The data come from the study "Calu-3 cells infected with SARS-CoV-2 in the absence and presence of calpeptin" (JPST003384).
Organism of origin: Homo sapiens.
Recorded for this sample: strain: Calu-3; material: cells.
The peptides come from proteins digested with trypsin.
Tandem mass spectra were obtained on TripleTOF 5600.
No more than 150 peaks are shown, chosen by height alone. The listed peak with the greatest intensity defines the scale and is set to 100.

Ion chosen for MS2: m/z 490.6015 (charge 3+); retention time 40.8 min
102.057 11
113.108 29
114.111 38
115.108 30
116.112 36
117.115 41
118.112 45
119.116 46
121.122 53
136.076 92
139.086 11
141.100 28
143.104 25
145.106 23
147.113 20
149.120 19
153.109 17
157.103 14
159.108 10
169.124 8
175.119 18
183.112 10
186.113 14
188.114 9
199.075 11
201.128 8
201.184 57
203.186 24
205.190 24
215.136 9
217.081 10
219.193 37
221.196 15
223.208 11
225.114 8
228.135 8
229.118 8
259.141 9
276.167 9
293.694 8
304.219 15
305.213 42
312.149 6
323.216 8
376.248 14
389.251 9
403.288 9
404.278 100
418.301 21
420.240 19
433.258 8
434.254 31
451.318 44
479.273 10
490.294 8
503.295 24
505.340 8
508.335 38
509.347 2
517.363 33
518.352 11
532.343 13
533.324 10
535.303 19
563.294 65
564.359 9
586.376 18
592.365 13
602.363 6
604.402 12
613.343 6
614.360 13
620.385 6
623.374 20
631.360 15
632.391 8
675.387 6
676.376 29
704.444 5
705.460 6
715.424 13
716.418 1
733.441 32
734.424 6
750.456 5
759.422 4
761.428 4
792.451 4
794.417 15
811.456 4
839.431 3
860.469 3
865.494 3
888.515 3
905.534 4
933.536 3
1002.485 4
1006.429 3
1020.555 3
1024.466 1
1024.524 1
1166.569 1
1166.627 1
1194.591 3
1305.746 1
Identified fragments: y1 (175.119) | y2 (276.167) | y3 (389.251) | y4 (503.295) | y5 (631.360) | y6 (794.417) | b1 (434.254) | b2 (563.294) | b3 (676.376) | b4 (839.431) | y2-17 (259.141) | y5-18 (613.343) | a2 (535.303) | a4 (811.456) | imm(Y) (136.076) | tag ion (305.213) | reporter (113.108) | reporter (114.111) | reporter (115.108) | reporter (116.112) | reporter (117.115) | reporter (118.112) | reporter (119.116) | reporter (121.122)
Best match: (itraq8)-EELYQNLTR (0.99)
Chemical formula: C57[13C]7H104N17[15N]O21 | Monoisotopic mass: 1468.7829 Da | Precursor mass error: -0.1 ppm | Share of listed intensity explained: 40% | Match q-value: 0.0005 | Protein match: Spectrin alpha chain, non-erythrocytic 1 (SPTAN1, Q13813) | Position in protein: 2427-2435 | Observed mass: 1468.783 Da | Order taken from the database: none